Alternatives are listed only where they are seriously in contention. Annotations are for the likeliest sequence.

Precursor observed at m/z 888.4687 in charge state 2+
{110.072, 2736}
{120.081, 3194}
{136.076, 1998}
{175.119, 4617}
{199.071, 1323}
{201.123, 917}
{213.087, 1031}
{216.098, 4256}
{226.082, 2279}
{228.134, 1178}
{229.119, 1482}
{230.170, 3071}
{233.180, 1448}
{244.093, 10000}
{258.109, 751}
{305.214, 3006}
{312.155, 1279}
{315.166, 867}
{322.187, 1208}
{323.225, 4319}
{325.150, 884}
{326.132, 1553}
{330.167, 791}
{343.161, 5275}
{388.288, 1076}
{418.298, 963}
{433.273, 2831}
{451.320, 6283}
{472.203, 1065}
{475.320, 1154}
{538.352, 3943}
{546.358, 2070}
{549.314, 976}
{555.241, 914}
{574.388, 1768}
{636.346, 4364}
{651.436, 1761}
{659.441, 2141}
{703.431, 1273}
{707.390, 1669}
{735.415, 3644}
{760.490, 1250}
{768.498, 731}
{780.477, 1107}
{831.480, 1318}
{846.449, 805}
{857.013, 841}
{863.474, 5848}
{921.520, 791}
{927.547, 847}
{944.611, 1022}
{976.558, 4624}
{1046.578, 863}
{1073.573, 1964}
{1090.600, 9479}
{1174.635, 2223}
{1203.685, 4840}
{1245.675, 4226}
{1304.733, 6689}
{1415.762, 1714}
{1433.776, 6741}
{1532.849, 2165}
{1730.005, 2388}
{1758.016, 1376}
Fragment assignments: y1 = 175.119 | y2 = 322.187 | y4 = 549.314 | y5 = 636.346 | y6 = 735.415 | y7 = 863.474 | y8 = 976.558 | y9 = 1090.600 | y10 = 1203.685 | y11 = 1304.733 | y12 = 1433.776 | y13 = 1532.849 | b2 = 244.093 | b3 = 343.161 | b4 = 472.203 | y7-17 = 846.449 | y9-17 = 1073.573 | y12-18 = 1415.762 | b2-18 = 226.082 | b3-18 = 325.150 | b3-17 = 326.132 | b5-18 = 555.241 | a2 = 216.098 | a3 = 315.166 | int. EV-28 = 201.123 | int. LN = 228.134 | int. EV = 229.119 | int. VET-18 = 312.155 | int. VET = 330.167 | imm. F = 120.081
Proposed sequence: NEVETLNLQVSNLFR
Confidence: almost certain, 99%
Mods: none | Error: +0.8 ppm | Share of listed intensity explained: 59% | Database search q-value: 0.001 | Protein: Optineurin (OPTN, A0A9F2WJP8) | Species: Python bivittatus | Precursor neutral mass: 1774.923 Da

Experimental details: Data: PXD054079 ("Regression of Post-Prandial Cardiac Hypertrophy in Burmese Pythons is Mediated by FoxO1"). Sample: Python bivittatus. The sample: material: heart ventricle tissue; mixed: pooled feeding timepoints (TMT multiplex). For digestion, trypsin was used. The measurements were made on Q Exactive HF-X. Where isotope peaks gave a fragment's charge, it was converted to its singly charged m/z.